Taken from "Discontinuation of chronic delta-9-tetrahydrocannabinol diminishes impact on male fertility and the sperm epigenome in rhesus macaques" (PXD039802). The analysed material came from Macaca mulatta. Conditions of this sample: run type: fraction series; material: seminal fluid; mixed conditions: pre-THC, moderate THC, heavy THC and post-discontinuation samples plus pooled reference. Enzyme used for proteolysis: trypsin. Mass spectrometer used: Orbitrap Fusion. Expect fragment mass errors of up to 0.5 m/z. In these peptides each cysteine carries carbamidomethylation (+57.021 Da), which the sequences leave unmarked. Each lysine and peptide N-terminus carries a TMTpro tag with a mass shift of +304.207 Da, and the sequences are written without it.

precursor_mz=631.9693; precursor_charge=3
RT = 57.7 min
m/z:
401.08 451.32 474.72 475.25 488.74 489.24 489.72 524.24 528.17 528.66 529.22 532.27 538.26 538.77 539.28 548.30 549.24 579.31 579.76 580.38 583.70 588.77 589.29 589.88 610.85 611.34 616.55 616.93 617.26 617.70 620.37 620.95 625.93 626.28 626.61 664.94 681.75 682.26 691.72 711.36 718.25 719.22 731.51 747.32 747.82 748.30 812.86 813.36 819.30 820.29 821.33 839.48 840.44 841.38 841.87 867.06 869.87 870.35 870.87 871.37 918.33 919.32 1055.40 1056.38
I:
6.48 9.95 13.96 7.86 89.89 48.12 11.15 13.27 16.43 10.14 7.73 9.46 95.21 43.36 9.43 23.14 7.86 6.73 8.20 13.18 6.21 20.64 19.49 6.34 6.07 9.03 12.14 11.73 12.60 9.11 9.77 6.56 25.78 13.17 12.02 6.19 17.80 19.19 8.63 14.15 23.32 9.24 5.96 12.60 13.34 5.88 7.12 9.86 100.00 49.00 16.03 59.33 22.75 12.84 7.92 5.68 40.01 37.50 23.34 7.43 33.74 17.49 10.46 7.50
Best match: SGVYQHVTGEMMGGH (0.99)
Formula: C74[13C]7H125N21[15N]2O25S2
Theoretical neutral mass: 1892.8834 Da
Matched intensity: 60%
Backbone bonds with an ion: 12 of 14
Measured neutral mass: 1892.886 Da
Residues whose order the peaks leave open: S1-V3
Fragment ions: {"y8": 819.30, "b7++": 538.26, "b6++": 488.74, "b5": 839.48, "y8 isotope": 820.29, "b14++": 869.87, "y9": 918.33, "y7": 718.25, "b3": 548.30, "b5 isotope": 840.44, "b8++": 588.77, "b10++": 681.75, "y9 isotope": 919.32, "y10++": 528.17, "b4": 711.36, "b11++": 747.82, "precursor-H2O+++": 626.28, "b9++": 617.26, "y10": 1055.40, "b12++": 813.36, "y5": 532.27, "y7 isotope": 719.22, "b8-H2O++": 579.76, "b13++": 841.87, "b3 isotope": 549.24, "y10 isotope": 1056.38, "y12-H2O++": 664.94}